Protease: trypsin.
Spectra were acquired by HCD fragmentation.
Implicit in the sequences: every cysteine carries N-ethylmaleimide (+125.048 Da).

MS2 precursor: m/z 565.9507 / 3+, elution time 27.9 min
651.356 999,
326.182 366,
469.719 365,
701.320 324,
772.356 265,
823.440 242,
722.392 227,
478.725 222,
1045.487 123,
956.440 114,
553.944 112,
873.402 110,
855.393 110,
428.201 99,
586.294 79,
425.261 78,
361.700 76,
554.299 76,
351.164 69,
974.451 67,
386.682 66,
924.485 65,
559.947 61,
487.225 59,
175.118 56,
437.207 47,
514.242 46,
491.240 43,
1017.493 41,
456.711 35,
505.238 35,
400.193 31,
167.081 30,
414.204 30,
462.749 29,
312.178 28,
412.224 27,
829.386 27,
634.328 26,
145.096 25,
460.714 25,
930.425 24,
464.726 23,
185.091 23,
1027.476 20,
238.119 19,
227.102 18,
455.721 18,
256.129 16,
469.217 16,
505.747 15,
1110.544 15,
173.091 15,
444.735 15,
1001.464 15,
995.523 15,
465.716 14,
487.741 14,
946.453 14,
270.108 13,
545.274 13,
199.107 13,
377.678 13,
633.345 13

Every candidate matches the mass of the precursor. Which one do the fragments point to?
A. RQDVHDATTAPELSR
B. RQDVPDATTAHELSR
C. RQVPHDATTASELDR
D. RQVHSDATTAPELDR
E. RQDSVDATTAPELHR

RQDSVDATTAPELHR (E).

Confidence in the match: very strong
Matched peaks: 145.10 internal AT-CO | 173.09 internal AT | 175.12 y1 | 199.11 internal PE-CO | 227.10 internal PE | 312.18 y2 | 326.18 y5^2 | 351.16 b6^2 | 361.70 y6^2 | 377.68 b7-H2O^2 | 386.68 b7^2 | 400.19 b3 | 412.22 y7^2 | 425.26 y3 | 428.20 b8-H2O^2 | 437.21 b8^2 | 462.75 y8^2 | 469.22 b4-H2O | 478.73 b9-H2O^2 | 487.23 b4 | 514.24 b10-H2O^2 | 554.30 y4 | 559.95 prec-H2O^3 | 586.29 b5 | 633.35 y5-H2O | 634.33 y5-NH3 | 651.36 y5 | 701.32 b6 | 722.39 y6 | 772.36 b7 | 823.44 y7 | 855.39 b8-H2O | 873.40 b8 | 924.49 y8 | 946.45 a9 | 956.44 b9-H2O | 974.45 b9 | 995.52 y9 | 1017.49 a10 | 1027.48 b10-H2O | 1045.49 b10 | 1110.54 y10